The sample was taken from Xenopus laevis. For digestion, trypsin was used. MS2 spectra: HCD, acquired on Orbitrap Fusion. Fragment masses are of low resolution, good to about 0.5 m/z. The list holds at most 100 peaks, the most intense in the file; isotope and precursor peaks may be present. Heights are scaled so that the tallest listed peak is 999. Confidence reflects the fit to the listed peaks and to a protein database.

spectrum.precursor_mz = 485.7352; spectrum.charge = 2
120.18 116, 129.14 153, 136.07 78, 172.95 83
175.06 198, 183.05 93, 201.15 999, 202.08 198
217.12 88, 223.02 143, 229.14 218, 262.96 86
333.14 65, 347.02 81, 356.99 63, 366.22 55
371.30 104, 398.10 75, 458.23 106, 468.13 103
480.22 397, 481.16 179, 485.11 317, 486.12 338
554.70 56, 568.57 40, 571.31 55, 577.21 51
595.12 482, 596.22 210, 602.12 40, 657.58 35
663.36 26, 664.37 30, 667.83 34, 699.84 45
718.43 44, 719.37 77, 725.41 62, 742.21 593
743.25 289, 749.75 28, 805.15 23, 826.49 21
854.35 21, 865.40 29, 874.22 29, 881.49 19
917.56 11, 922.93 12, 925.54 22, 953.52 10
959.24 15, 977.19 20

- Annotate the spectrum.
  immonium F (120.18) | y1 (175.06) | a2 (201.15) | b2 (229.14) | y3 (333.14) | y4 (480.22) | y5-18 (577.21) | y5 (595.12) | y5+i (596.22) | y6 (742.21) | y6+i (743.25)

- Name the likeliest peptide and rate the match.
  1. DLFDFSAR: 99%

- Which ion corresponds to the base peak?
  Assignment for m/z 201.15: a2, i.e. the first 2 residues (DL), charge 1+, minus CO.